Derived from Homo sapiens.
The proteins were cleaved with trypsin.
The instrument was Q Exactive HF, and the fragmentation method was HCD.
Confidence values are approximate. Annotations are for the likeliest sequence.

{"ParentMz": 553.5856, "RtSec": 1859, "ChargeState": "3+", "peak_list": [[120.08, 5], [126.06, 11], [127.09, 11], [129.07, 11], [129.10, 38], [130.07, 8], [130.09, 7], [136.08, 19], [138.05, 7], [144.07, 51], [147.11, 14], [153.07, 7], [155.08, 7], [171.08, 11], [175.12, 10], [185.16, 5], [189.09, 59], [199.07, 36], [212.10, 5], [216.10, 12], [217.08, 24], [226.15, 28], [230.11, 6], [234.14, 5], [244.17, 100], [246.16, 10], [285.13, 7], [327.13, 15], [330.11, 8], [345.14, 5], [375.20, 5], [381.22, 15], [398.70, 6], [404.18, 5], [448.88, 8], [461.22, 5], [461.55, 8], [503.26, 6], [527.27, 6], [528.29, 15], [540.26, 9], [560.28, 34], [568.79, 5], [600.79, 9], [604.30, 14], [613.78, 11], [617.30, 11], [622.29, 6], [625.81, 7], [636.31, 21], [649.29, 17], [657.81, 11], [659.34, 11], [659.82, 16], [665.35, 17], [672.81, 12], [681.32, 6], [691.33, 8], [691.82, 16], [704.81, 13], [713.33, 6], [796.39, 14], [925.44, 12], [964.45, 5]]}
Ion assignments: 244.17 (y2); 189.09 (a2); 129.10 (y1-H2O); 199.07 (b2-H2O); 226.15 (y2-H2O); 217.08 (b2); 649.29 (y10-NH3++); 665.35 (y5); 327.13 (b3-H2O); 381.22 (y3); 528.29 (y4); 147.11 (y1); 796.39 (y6); 925.44 (y7); 657.81 (y10++); 613.78 (y9-NH3++); 540.26 (y8-NH3++); 625.81 (y10-CH4SO++); 130.09 (y1-NH3); 285.13 (int HF); 713.33 (y11-NH3++); 622.29 (y9++); 398.70 (y6++); 230.11 (int TQ); 345.14 (b3); 212.10 (int TQ-H2O); 120.08 (imm F)
Proposed sequence: DTQAM(ox)K(carb)EMHFHPK
P(correct): 80%